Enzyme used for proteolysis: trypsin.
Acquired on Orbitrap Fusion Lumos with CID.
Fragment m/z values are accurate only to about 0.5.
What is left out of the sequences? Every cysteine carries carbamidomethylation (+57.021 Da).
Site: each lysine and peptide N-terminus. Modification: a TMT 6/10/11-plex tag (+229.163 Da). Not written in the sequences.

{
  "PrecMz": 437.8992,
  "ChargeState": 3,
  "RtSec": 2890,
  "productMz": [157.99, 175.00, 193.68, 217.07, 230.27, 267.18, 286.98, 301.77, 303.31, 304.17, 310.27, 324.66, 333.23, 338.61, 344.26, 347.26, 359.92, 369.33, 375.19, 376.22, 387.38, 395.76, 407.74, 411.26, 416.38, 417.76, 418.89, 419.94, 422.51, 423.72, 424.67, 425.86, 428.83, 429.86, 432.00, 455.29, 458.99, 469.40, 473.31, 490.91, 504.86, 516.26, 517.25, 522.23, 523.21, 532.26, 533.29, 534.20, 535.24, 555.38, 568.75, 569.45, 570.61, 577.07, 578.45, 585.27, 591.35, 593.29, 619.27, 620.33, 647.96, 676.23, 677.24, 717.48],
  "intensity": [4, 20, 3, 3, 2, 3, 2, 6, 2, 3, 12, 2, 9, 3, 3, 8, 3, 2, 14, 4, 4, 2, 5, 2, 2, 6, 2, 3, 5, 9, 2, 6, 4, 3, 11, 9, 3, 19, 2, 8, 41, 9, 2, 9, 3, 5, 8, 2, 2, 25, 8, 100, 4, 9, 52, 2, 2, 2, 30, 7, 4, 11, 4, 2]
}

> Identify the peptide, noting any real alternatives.
RFCPFAER
Match probability: 99%

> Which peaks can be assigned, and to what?
y1: 175.00
y2: 304.17
y5²⁺: 310.27
b3²⁺: 347.26
y3: 375.19
y3 isotope: 376.22
b4²⁺: 395.76
precursor-H2O³⁺: 432.00
b5²⁺: 469.40
b6²⁺: 504.86
b2-NH3: 516.26
b2-NH3 isotope: 517.25
y4: 522.23
y4 isotope: 523.21
b2: 533.29
b2 isotope: 534.20
b7²⁺: 569.45
y5: 619.27
y5 isotope: 620.33
b3-NH3: 676.23
b3-NH3 isotope: 677.24

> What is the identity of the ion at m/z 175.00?
The identity of the m/z 175.00 peak is y1: the last residue (R), charge 1+.

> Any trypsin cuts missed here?
The enzyme failed to cut after R1, giving a count of 1.